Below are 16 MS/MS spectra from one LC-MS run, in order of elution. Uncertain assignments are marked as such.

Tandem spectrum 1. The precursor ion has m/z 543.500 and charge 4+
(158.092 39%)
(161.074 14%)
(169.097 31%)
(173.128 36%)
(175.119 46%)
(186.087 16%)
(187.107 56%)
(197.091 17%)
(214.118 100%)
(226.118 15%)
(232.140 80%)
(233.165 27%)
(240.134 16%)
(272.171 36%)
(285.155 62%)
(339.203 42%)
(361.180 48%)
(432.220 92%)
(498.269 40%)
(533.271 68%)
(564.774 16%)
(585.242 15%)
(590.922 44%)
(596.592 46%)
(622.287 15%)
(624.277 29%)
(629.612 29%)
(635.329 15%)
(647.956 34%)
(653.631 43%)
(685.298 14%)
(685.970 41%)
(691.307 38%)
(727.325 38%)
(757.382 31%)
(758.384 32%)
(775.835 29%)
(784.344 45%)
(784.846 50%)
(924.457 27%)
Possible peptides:
1. VNAVGYGESRPVADNATAEGR with a calcium ion in place of two protons (+37.947 Da); the site is not settled - 90%
Ions assigned:
y1: 175.119
y2: 232.140
y3: 361.180
y4: 432.220
y5: 533.271
y13²⁺: 691.307
y17³⁺: 596.592
y18³⁺: 629.612
b2: 214.118
b3: 285.155
b14²⁺: 727.325
b15²⁺: 784.344
y1-NH3: 158.092
b2-NH3: 197.091
b15-NH3²⁺: 775.835
int. NA: 186.087
b15²⁺ iso1: 784.846

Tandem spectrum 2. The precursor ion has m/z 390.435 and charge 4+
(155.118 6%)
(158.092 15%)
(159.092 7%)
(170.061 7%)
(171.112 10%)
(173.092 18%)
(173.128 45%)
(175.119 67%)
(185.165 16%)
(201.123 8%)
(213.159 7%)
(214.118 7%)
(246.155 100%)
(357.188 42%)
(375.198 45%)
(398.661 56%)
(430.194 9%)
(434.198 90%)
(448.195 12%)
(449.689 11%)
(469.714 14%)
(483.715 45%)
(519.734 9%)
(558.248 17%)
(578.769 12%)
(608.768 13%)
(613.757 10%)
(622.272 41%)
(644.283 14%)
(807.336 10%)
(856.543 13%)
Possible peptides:
1. ATVATAENVAAFEAR + a calcium ion in place of two protons (+37.947 Da) (site open) - 90%
Ions assigned:
y1: 175.119
y2: 246.155
y3: 375.198
y10²⁺: 558.248
y11²⁺: 608.768
y12²⁺: 644.283
b2: 173.092
y1-NH3: 158.092
y3-H2O: 357.188
int. VA: 171.112
int. TV-CO: 173.128
int. TV: 201.123
int. NV: 214.118

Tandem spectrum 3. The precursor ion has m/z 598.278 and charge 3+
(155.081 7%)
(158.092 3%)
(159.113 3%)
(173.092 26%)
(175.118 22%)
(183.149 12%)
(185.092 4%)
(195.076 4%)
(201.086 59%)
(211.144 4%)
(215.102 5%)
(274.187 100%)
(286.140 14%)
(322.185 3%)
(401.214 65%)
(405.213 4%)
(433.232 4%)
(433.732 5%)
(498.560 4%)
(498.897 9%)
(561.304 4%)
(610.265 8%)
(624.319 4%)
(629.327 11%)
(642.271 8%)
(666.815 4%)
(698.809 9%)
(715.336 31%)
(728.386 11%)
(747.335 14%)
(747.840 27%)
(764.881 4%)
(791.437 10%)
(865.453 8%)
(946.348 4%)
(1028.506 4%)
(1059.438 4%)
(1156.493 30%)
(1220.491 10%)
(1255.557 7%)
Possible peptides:
1. AEVPLGEM(+15.99)FGYATDVR + a sodium ion in place of a proton (+21.982 Da) (site open) - 40%
Ions assigned:
y1: 175.118
y2: 274.187
y5: 561.304
y11²⁺: 642.271
y12²⁺: 698.809
y13²⁺: 747.335
y13³⁺: 498.560
b2: 201.086
y1-NH3: 158.092
y11-CH4SO²⁺: 610.265
y12-CH4SO²⁺: 666.815
y13-CH4SO²⁺: 715.336
a2: 173.092
int. PL-CO: 183.149
int. PL: 211.144
int. DV: 215.102

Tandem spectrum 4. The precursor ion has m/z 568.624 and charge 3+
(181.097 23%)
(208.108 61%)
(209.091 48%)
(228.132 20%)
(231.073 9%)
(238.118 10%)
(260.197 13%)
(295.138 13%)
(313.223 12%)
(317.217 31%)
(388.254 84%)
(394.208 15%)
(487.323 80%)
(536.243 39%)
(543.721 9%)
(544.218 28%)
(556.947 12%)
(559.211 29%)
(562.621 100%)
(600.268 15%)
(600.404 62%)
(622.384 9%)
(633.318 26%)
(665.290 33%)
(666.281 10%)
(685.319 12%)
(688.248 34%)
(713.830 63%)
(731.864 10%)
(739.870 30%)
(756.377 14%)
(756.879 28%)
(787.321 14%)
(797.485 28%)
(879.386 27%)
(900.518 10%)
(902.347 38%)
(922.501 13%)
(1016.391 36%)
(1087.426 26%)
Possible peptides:
1. QPGGVDEVDNALVAGIK with a sodium ion in place of a proton (+21.982 Da); the site is not settled - 90%
Ions assigned:
y2: 260.197
y3: 317.217
y4: 388.254
y5: 487.323
y6: 600.404
y9: 922.501
y12²⁺: 633.318
y15²⁺: 739.870
b2-H2O: 208.108
b2-NH3: 209.091
b6-H2O: 536.243
b7-H2O: 665.290
b7-NH3: 666.281
b9-NH3: 902.347
b10-NH3: 1016.391
b11-NH3: 1087.426
prec-H2O³⁺: 562.621
int. VAG: 228.132

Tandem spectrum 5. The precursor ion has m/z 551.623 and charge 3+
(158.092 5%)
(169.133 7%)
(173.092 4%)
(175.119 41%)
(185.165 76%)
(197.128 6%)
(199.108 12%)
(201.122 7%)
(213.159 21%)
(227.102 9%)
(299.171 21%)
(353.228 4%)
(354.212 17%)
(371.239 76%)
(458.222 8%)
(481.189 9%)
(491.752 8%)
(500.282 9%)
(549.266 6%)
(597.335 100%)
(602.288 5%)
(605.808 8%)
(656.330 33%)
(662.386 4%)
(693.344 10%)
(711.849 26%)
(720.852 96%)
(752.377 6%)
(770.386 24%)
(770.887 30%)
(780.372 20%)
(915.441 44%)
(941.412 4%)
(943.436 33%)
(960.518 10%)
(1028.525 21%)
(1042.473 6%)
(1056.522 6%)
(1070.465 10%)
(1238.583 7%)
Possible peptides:
1. LVETLDSYIPEPVR with a sodium ion in place of a proton (+21.982 Da); the site is not settled - 90%
Ions assigned:
y1: 175.119
y3: 371.239
y4: 500.282
y5: 597.335
y5²⁺: 299.171
y8: 960.518
y9²⁺: 549.266
y10²⁺: 605.808
y11²⁺: 656.330
y12²⁺: 720.852
y13²⁺: 770.386
b2: 213.159
b6: 693.344
b7: 780.372
b8: 943.436
b9: 1056.522
y1-NH3: 158.092
y3-H2O: 353.228
y3-NH3: 354.212
y12-H2O²⁺: 711.849
a2: 185.165
a7: 752.377
a8: 915.441
a9: 1028.525
int. PV-CO: 169.133
int. PV: 197.128
int. PE-CO: 199.108
int. PE: 227.102
int. ETLD(+21.98): 481.189
y13²⁺ iso1: 770.887

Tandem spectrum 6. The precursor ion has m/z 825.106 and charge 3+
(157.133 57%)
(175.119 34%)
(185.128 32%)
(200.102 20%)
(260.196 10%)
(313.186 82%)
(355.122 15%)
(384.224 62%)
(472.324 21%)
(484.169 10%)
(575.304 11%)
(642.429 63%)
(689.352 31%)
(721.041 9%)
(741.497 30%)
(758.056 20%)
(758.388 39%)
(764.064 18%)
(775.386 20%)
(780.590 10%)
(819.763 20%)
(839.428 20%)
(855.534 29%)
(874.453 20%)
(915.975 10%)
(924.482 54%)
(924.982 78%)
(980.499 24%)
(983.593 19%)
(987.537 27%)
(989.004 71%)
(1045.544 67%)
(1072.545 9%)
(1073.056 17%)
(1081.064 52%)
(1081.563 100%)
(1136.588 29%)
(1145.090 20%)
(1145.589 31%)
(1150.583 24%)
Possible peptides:
1. ALQAIEGLKGDNEEQNVGIALLR, carrying a sodium ion in place of a proton (+21.982 Da) at an undetermined site - 90%
Ions assigned:
y1: 175.119
y4: 472.324
y6: 642.429
y7: 741.497
y8: 855.534
y9: 983.593
y12²⁺: 689.352
y14²⁺: 775.386
y15²⁺: 839.428
y17²⁺: 924.482
y18²⁺: 989.004
y19²⁺: 1045.544
y20²⁺: 1081.064
y20³⁺: 721.041
y21²⁺: 1145.090
b2: 185.128
b3: 313.186
b4: 384.224
y17-NH3²⁺: 915.975
y20-NH3²⁺: 1072.545
y21-NH3²⁺: 1136.588
a2: 157.133
int. QA: 200.102
y17²⁺ iso1: 924.982
y20-NH3²⁺ iso1: 1073.056
y20²⁺ iso1: 1081.563
y21²⁺ iso1: 1145.589

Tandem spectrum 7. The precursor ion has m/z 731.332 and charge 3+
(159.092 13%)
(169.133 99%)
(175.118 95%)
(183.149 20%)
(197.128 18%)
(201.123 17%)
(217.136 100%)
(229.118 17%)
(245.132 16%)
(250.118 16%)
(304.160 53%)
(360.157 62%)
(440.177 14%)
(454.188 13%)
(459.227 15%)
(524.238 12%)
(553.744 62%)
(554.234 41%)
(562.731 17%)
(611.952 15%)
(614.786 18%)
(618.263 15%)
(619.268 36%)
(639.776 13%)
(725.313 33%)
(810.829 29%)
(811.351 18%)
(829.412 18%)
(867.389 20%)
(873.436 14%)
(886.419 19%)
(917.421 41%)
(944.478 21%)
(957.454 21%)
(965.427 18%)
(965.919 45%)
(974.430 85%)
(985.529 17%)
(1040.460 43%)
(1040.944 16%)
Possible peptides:
1. IMDVLGNPIDEAGPIGEEER with a calcium ion in place of two protons (+37.947 Da); the site is not settled - 90%
Ions assigned:
y1: 175.118
y2: 304.160
y5: 619.268
y7: 829.412
y8: 886.419
y9: 957.454
y10²⁺: 562.731
y13²⁺: 725.313
y15²⁺: 810.829
y16²⁺: 867.389
y18²⁺: 974.430
b2: 245.132
b3: 360.157
b4: 459.227
y18-H2O²⁺: 965.427
y18-NH3²⁺: 965.919
a2: 217.136
int. ID-CO: 201.123
int. ID: 229.118

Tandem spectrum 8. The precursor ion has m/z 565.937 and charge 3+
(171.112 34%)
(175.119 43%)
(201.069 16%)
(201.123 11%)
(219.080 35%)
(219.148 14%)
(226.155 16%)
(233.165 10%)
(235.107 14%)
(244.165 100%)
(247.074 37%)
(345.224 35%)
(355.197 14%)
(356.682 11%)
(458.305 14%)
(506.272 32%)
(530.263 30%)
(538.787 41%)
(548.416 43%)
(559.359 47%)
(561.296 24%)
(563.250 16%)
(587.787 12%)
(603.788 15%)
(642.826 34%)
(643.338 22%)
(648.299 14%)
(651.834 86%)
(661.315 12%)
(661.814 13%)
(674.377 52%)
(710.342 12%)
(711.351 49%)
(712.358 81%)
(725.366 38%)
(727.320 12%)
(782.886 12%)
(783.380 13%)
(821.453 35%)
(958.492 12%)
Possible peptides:
1. MDFPEPVISVAVEPK with a calcium ion in place of two protons (+37.947 Da); the site is not settled - 40%
Ions assigned:
y2: 244.165
y10²⁺: 538.787
y12²⁺: 651.834
y13²⁺: 725.366
y14²⁺: 782.886
b2: 247.074
y2-H2O: 226.155
y5-H2O: 563.250
y12-H2O²⁺: 642.826
a2: 219.080

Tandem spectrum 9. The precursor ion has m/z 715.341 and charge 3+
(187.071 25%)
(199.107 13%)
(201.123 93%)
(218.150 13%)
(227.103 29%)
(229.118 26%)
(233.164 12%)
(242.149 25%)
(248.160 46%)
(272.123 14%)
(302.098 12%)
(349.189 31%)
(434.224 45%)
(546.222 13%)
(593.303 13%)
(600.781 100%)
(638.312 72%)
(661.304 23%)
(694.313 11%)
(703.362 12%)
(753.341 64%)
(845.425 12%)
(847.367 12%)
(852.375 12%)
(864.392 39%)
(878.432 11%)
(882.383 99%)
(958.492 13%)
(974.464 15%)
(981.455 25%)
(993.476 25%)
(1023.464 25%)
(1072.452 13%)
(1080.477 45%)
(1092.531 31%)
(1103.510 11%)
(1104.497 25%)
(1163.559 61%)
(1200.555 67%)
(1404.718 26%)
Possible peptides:
1. VGDEVH(+57.02)VALDAVEDGFGETK - 35%
Ions assigned:
y2: 248.160
y4: 434.224
y6: 638.312
y7: 753.341
y8: 882.383
y9: 981.455
b3: 272.123
b6: 694.313
b10: 1092.531
b11: 1163.559
int. GDE: 302.098

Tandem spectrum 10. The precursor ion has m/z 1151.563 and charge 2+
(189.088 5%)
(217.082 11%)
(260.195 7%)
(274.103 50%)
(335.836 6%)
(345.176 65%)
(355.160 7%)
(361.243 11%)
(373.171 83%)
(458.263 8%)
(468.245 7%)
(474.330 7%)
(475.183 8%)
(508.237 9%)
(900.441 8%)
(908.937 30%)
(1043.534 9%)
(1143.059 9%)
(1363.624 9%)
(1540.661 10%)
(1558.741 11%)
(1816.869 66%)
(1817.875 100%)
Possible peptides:
1. SEGVIPVEQFYNEQGELTIK plus a sodium ion in place of a proton (+21.982 Da), site not determined - 40%
Ions assigned:
y2: 260.195
y3: 361.243
y4: 474.330
y15: 1816.869
y15²⁺: 908.937
y18²⁺: 1043.534
b2: 217.082
b3: 274.103
b4: 373.171
b4-H2O: 355.160
b5-H2O: 468.245
a2: 189.088
a4: 345.176
prec-NH3²⁺: 1143.059
y15 iso1: 1817.875

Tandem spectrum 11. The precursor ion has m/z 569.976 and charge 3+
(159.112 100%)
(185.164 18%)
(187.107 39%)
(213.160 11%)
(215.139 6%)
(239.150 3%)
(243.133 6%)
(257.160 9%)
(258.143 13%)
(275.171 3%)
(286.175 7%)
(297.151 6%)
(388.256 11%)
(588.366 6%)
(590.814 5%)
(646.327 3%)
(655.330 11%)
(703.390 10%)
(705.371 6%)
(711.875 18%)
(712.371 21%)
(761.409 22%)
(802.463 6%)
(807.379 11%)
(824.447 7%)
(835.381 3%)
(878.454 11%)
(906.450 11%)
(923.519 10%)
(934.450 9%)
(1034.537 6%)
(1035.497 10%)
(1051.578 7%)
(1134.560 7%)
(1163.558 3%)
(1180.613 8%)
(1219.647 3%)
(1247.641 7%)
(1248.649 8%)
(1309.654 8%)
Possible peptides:
1. SVVLEEQVVDTVLQK + a sodium ion in place of a proton (+21.982 Da) (site open) - 90%
Ions assigned:
y2: 275.171
y3: 388.256
y5: 588.366
y6: 703.390
y7: 802.463
y10: 1180.613
y10²⁺: 590.814
y11: 1309.654
y11²⁺: 655.330
y12²⁺: 711.875
y13²⁺: 761.409
b2: 187.107
b3: 286.175
b7: 807.379
b8: 906.450
y2-H2O: 257.160
y2-NH3: 258.143
y11-H2O²⁺: 646.327
a2: 159.112
a8: 878.454
int. VL-CO: 185.164
int. VL: 213.160
int. LE-CO: 215.139
int. LE: 243.133
y12²⁺ iso1: 712.371

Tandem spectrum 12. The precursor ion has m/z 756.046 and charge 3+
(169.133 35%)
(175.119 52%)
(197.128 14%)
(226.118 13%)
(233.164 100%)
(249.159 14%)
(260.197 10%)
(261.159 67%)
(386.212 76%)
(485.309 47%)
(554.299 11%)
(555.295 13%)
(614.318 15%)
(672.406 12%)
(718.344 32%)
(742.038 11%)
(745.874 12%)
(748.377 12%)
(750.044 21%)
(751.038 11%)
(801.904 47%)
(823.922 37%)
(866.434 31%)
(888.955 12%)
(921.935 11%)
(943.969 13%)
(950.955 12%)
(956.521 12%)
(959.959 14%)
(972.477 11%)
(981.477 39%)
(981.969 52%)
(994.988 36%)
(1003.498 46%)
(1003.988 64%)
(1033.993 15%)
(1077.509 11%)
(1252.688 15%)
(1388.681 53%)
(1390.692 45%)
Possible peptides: no reliable match

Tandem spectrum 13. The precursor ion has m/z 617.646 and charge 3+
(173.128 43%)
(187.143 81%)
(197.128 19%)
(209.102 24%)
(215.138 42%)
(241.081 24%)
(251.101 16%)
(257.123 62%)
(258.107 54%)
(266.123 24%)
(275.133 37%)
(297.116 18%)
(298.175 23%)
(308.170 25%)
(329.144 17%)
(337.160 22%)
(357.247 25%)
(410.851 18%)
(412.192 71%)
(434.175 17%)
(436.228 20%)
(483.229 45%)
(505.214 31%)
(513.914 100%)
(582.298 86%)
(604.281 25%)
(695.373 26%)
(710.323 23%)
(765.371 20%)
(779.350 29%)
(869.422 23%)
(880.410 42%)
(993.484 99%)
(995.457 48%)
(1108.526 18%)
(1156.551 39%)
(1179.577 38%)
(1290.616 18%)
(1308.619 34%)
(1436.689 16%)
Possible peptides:
1. ITTVQEAIDYIVAHQQ and a sodium ion in place of a proton (+21.982 Da), position not fixed by the fragments - 90%
Ions assigned:
y2: 275.133
y3: 412.192
y4: 483.229
y5: 582.298
y6: 695.373
y8: 995.457
y9: 1108.526
y10: 1179.577
y11: 1308.619
y12: 1436.689
y15²⁺: 869.422
b2: 215.138
b9: 993.484
b10: 1156.551
y2-H2O: 257.123
y2-NH3: 258.107
y11-H2O: 1290.616
y12-NH3²⁺: 710.323
b2-H2O: 197.128
b3-H2O: 298.175
a2: 187.143
int. AH: 209.102
int. ID(+21.98): 251.101
int. HQ: 266.123
int. VAH: 308.170
int. QEA: 329.144
int. AHQ: 337.160
int. VAHQ: 436.228

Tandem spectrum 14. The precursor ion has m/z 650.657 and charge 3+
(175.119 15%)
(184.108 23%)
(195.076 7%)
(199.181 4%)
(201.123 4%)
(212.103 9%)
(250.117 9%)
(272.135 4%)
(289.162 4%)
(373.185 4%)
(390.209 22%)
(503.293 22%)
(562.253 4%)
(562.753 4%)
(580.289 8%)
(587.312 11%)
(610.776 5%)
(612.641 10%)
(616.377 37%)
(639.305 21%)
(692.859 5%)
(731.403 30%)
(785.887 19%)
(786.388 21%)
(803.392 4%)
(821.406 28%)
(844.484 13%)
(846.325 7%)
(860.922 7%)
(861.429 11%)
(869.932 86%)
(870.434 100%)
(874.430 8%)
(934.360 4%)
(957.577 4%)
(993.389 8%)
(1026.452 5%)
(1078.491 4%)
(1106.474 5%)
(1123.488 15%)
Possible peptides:
1. NPPAGEEEFLLDLITNR + a sodium ion in place of a proton (+21.982 Da) (site open) - 90%
Ions assigned:
y1: 175.119
y2: 289.162
y3: 390.209
y4: 503.293
y5: 616.377
y6: 731.403
y7: 844.484
y8: 957.577
y11²⁺: 692.859
y13²⁺: 785.887
y14²⁺: 821.406
y15²⁺: 869.932
y15³⁺: 580.289
y16³⁺: 612.641
b2: 212.103
b8: 846.325
b9: 993.389
b10: 1106.474
y2-NH3: 272.135
y3-NH3: 373.185
y15-H2O²⁺: 860.922
b2-NH3: 195.076
a2: 184.108
y13²⁺ iso1: 786.388
y15-H2O²⁺ iso1: 861.429
y15²⁺ iso1: 870.434

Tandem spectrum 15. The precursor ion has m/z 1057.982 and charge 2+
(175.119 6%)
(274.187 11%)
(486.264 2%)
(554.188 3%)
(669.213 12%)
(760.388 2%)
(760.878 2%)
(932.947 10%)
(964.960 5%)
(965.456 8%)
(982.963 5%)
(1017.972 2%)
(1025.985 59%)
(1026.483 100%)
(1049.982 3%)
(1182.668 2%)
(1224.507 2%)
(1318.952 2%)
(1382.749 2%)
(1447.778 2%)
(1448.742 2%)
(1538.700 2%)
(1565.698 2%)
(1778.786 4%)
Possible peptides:
1. ADMVDDAELLELVEM(+15.99)EVR with a sodium ion in place of a proton (+21.982 Da); the site is not settled - 40%
Ions assigned:
y1: 175.119
y2: 274.187
b5: 554.188
b6: 669.213
b11: 1224.507
b14: 1565.698
y4-CH4SO: 486.264
y10-CH4SO: 1182.668
y12-CH4SO: 1382.749
prec-CH4SO²⁺: 1025.985
prec-CH4SO²⁺ iso1: 1026.483

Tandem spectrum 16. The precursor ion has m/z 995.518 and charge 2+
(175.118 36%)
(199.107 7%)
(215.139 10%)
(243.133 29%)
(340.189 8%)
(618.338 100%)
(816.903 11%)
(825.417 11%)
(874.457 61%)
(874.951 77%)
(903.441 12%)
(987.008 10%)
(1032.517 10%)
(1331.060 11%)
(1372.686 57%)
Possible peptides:
1. IEVPEIAEQLIDVMAAAR and a sodium ion in place of a proton (+21.982 Da), position not fixed by the fragments - 40%
Ions assigned:
y1: 175.118
y6: 618.338
y16²⁺: 874.457
b2: 243.133
b8: 903.441
b12: 1372.686
a2: 215.139
prec-NH3²⁺: 987.008
y16²⁺ iso1: 874.951

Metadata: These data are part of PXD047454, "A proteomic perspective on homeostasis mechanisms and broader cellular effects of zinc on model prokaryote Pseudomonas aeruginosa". Source species: Pseudomonas aeruginosa PAO1. Proteomic study of how zinc availability affects Pseudomonas aeruginosa, comparing cultures grown in M9 minimal medium with or without 14.2 µM added Zn2+. Strain MPAO1 and a cntM knockout unable to make the zinc-complexing metabolite pseudopaline were used, with biological triplicates analysed by both DDA and DIA. Sample conditions: material: cells; medium: M9 minimal medium; time: 16 h (mid-log phase). The protein sample was treated with trypsin for digestion. Spectrometer: Q Exactive.